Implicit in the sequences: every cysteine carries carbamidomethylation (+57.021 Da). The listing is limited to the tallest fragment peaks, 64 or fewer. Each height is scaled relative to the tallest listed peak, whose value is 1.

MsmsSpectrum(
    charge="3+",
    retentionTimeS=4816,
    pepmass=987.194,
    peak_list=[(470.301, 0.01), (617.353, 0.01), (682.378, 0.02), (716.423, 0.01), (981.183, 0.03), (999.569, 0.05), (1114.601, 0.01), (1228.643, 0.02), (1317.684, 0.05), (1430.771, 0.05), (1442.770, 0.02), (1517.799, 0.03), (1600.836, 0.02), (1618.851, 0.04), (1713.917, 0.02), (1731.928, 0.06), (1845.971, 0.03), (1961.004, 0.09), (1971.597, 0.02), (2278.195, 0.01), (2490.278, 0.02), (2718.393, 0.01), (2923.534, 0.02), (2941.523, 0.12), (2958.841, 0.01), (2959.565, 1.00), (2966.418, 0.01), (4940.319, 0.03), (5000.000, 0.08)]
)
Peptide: KIVEPDVHNLGDISTLNDPSVVDELIK 90%
Chemical formula: C130H215N33O45
Explained intensity: 85%
Cleavages seen: 12 of 26
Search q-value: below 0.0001
Protein: Acetyl-coenzyme A synthetase (EDS130_LOCUS10032, A0A815EET8)
Order taken from the database: K1-I2, V3-E4, P5-D6, V7-D12, P19-V21, D23-K27
Fragment assignments:
mz,ion
470.301,b4
617.353,y5
682.378,b6
716.423,y6
981.183,p-H2O+++
999.569,y9
1114.601,y10
1228.643,y11
1317.684,b12
1430.771,b13
1442.770,y13
1517.799,b14
1600.836,b15-H2O
1618.851,b15
1713.917,b16-H2O
1731.928,b16
1845.971,b17
1961.004,b18
2278.195,y21
2490.278,y23
2718.393,y25
2959.565,p

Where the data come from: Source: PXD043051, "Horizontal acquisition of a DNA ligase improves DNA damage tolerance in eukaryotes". The biological source of the sample is Adineta vaga. Sample details: material: whole animal soluble protein extract. The protease here was trypsin. Tandem mass spectra were obtained on timsTOF Pro.